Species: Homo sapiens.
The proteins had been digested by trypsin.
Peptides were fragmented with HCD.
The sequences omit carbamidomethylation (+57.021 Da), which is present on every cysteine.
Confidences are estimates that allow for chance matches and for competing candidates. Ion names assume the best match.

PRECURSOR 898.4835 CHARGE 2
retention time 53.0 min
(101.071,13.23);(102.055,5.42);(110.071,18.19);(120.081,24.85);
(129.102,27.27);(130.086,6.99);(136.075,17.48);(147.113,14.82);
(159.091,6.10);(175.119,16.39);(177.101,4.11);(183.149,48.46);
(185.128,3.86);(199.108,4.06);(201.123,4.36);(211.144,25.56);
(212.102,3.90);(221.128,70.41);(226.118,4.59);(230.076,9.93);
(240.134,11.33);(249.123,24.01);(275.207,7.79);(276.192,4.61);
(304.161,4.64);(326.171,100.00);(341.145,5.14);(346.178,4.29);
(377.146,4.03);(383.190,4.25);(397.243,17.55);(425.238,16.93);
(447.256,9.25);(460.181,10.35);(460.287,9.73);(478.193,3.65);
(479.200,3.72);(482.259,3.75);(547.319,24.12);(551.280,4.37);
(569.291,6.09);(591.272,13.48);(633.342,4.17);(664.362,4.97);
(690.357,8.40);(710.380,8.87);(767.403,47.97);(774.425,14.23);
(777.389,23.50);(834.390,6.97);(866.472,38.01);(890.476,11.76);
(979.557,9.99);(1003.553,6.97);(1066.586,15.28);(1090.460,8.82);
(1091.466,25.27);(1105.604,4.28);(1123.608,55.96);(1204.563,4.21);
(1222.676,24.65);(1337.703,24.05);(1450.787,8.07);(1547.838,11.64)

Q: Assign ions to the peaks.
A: {"y_1 +K": 147.113, "y_2 +K": 275.207, "y_4 +GQ": 460.287, "y_5 +S": 547.319, "y_6 +Y": 710.380, "y_7 +G": 767.403, "y_8 +V": 866.472, "y_9 +I": 979.557, "y_10 +S": 1066.586, "y_11 +G": 1123.608, "y_12 +V": 1222.676, "y_13 +D": 1337.703, "y_14 +L": 1450.787, "y_15 +P": 1547.838, "y_15++": 774.425, "b_2 +TF": 249.123, "b_3 +P": 346.178, "y_1-H2O": 129.102, "y_1-NH3": 130.086, "y_11-H2O": 1105.604, "a_2": 221.128, "int(PL-CO)": 183.149, "int(SI)": 201.123, "int(PL)": 211.144, "int(PLD)": 326.171, "int(PLDV)": 425.238, "int(PLDVG)": 482.259, "int(PLDVGS)": 569.291, "Imm-Q": 101.071, "Imm-F": 120.081, "Imm-Y": 136.075}

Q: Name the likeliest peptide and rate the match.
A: TFPLDVGSIVGYSGQKK
Probability correct: 99%

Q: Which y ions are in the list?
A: y1, y2, y4, y5, y6, y7, y8, y9, y10, y11, y12, y13, y14 and y15.